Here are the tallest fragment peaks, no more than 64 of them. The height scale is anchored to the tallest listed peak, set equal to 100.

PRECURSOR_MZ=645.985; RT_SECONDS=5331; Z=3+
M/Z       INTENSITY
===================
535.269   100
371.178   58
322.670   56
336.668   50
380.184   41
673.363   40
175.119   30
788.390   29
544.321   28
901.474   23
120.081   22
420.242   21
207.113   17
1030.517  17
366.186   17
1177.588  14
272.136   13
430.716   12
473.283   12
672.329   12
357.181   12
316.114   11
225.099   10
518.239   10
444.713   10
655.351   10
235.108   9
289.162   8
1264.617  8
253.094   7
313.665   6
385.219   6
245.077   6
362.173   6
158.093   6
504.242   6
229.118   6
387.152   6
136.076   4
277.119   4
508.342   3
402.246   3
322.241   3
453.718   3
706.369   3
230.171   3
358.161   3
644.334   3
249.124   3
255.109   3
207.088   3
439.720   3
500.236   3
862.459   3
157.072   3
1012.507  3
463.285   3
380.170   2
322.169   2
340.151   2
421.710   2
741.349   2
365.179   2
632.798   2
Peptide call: (tmtpro)-DDHSFELDEAALNR, probability 99%
Modified residues: a TMTpro tag on the N-terminus; Formula: C76[13C]7H127N21[15N]2O30; Calculated monoisotopic mass: 1934.9295 Da; Precursor neutral mass: 1934.933 Da; Stretches of unproven order: none
Matched peaks: imm. F = 120.081 | y(1)-NH3+ = 158.093 | y(1)+ = 175.119 | internal-HS-H2O = 207.088 | internal-SF-CO = 207.113 | internal-HS = 225.099 | internal-LD = 229.118 | internal-SF = 235.108 | internal-DE = 245.077 | internal-FE-CO = 249.124 | internal-DH = 253.094 | y(2)-NH3+ = 272.136 | internal-FE = 277.119 | y(2)+ = 289.162 | internal-DEA = 316.114 | b(3)++ = 336.668 | internal-ELD-H2O = 340.151 | internal-ELD = 358.161 | b(4)-H2O++ = 371.178 | b(4)++ = 380.184 | y(3)-NH3+ = 385.219 | internal-DEAA = 387.152 | y(3)+ = 402.246 | b(1)+ = 420.242 | b(5)-H2O++ = 444.713 | b(5)++ = 453.718 | y(4)+ = 473.283 | b(6)++ = 518.239 | b(2)+ = 535.269 | y(5)+ = 544.321 | a(3)+ = 644.334 | y(6)-H2O+ = 655.351 | b(3)+ = 672.329 | y(6)+ = 673.363 | b(4)-H2O+ = 741.349 | y(7)+ = 788.390 | y(8)+ = 901.474 | y(9)-H2O+ = 1012.507 | y(9)+ = 1030.517 | y(10)+ = 1177.588 | y(11)+ = 1264.617

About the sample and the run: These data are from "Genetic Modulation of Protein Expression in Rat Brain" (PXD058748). The sample comes from Rattus norvegicus. The protein sample was treated with trypsin for digestion. Precursors were fragmented using HCD; instrument: Orbitrap Fusion.